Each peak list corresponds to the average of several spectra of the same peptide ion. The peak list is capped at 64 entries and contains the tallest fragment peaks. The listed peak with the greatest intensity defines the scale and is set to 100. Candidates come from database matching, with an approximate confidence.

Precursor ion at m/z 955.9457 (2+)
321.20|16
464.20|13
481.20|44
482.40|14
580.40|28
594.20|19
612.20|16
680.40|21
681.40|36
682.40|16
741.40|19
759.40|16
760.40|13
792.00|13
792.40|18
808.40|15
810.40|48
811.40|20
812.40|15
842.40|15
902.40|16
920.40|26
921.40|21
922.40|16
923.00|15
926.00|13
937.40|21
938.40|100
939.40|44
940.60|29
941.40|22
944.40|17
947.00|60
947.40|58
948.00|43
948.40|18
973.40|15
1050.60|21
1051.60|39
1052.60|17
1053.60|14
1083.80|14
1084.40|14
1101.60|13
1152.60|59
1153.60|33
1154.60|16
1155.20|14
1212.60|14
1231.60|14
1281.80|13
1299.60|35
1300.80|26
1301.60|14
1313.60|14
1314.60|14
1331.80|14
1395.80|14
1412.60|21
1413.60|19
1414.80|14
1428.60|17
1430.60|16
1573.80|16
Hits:
#1 FYTAEFTIQETVC(cam)SSK	99%
Modified residues: carbamidomethylation on C13 | Cleavages seen: 10 of 15
Fragment assignments: 321.20 [y3 +SSK], 481.20 [y4 +C(cam)], 580.40 [y5 +V], 681.40 [y6 +T], 810.40 [y7 +E], 938.40 [y8 +Q], 1051.60 [y9 +I], 1152.60 [y10 +T], 1299.60 [y11 +F], 1428.60 [y12 +E], 612.20 [b5], 759.40 [b6 +F], 973.40 [b8 +TI], 1101.60 [b9 +Q], 1430.60 [b12 +ETV], 464.20 [y4-NH3], 792.40 [y7-H2O], 920.40 [y8-H2O], 594.20 [b5-H2O], 741.40 [b6-H2O], 842.40 [b7-H2O], 1212.60 [b10-H2O], 1313.60 [b11-H2O], 1573.80 [b13-NH3], 947.00 [parent-H2O^2], 482.40 [y4+i], 682.40 [y6+i], 811.40 [y7+i], 939.40 [y8+i], 1052.60 [y9+i], 1153.60 [y10+i]

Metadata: In terms of species, the sample is from Danio rerio. For these spectra the fragmentation method was CID. Fragment masses are of low resolution, good to about 0.5 m/z.